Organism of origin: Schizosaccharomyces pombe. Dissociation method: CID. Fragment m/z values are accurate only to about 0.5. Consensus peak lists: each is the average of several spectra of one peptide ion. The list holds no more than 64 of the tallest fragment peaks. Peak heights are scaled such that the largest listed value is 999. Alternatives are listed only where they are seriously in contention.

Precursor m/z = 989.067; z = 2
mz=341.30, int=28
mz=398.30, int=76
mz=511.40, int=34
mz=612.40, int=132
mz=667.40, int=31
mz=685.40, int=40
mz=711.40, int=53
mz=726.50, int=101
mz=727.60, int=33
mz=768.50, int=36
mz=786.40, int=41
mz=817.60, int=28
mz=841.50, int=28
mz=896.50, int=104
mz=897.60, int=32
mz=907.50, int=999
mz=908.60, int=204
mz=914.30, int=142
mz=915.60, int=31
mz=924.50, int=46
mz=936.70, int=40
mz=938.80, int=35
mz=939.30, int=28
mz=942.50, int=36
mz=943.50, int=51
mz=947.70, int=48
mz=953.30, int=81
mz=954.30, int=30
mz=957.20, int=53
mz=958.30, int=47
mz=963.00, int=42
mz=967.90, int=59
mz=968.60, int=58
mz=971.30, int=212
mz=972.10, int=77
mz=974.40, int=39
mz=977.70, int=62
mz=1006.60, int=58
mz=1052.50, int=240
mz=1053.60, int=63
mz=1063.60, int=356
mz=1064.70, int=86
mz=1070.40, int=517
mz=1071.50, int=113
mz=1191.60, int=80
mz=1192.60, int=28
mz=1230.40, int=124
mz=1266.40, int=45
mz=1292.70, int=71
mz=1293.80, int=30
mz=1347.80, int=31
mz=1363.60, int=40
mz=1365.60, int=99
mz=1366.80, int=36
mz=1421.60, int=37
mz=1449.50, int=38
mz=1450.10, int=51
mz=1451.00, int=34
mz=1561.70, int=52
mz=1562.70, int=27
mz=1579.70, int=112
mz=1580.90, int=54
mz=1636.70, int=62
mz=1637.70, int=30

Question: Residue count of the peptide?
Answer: The peptide is 19 residues long.

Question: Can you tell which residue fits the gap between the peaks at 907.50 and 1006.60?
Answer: With a residue mass of 99.07, valine (V) matches the gap of 99.10.

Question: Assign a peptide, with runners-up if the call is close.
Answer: {"TLEVLETQGVPVVTLGPPK": "99%"}

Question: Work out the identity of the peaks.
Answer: 907.50 y9+, 1070.40 b10+, 1063.60 y11+, 1052.50 b10-H2O+, 971.30 b9+, 908.60 y9+ isotope, 914.30 b8+, 612.40 y6+, 1071.50 b10+ isotope, 1579.70 b15+, 896.50 b8-H2O+, 1365.60 b13+, 1064.70 y11+ isotope, 953.30 b9-H2O+, 1191.60 y12+, 398.30 y4+, 1292.70 y13+, 1053.60 b10-H2O+ isotope, 1636.70 b16+, 1006.60 y10+, 1561.70 b15-H2O+, 943.50 a9+, 1266.40 b12+, 786.40 b7+, 685.40 b6+, 1421.60 y14+, 511.40 y5+, 897.60 b8-H2O+ isotope, 667.40 b6-H2O+, 1347.80 b13-H2O+, 1637.70 b16+ isotope, 1293.80 y13+ isotope, 817.60 y16++, 341.30 y3+, 1192.60 y12+ isotope

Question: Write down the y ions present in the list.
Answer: y3, y4, y5, y6, y9, y10, y11, y12, y13, y14 and y16.

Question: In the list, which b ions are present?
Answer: b6, b7, b8, b9, b10, b12, b13, b15 and b16.

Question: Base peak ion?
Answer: The identity of the m/z 907.50 peak is y9+: the last 9 residues (PVVTLGPPK), charge 1+.

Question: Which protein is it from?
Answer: Pseudouridine-metabolizing bifunctional protein C1861.05 (SPBC1861.05, Q9USY1), residues 204 to 222.